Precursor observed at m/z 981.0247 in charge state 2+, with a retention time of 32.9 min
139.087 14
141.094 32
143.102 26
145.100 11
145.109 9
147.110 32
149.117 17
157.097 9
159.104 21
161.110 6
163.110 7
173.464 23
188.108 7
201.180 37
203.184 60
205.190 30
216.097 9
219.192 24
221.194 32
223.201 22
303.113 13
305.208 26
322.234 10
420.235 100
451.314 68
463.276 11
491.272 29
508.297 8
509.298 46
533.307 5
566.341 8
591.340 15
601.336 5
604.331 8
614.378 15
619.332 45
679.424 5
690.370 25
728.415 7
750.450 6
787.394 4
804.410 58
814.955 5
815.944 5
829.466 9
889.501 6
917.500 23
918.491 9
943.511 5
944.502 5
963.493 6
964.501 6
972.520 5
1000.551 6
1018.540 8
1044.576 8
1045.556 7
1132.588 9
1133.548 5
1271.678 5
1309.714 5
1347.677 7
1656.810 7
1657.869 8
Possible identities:
1) [iTRAQ8plex]-DAQANITNTNYK[iTRAQ8plex] (firm)
Mods: an iTRAQ 8-plex tag on the N-terminus and an iTRAQ 8-plex tag on K12
Calculated mass: 1960.0475 Da
Error: -6.5 ppm
Bonds covered: 11 of 11
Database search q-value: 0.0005
Residues the ladder does not order: none
Peak assignments: b1 (420.24) | y1 (451.31) | b5 (804.41) | b3 (619.33) | b2 (491.27) | whole tag (305.21) | b4 (690.37) | b6 (917.50) | a3 (591.34) | y2 (614.38) | a2 (463.28) | int TN (216.10) | b8 (1132.59) | y4 (829.47) | y6 (1044.58) | b7 (1018.54) | y3 (728.42) | b10 (1347.68) | a6 (889.50) | y5 (943.51) | y8 (1271.68) | precursor-NH3++ (972.52) | b5-NH3 (787.39)

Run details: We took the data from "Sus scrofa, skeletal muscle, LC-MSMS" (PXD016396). The sample derives from Sus scrofa domesticus. Proteins were proteolysed with trypsin. Instrument: Orbitrap Fusion; fragmentation: HCD.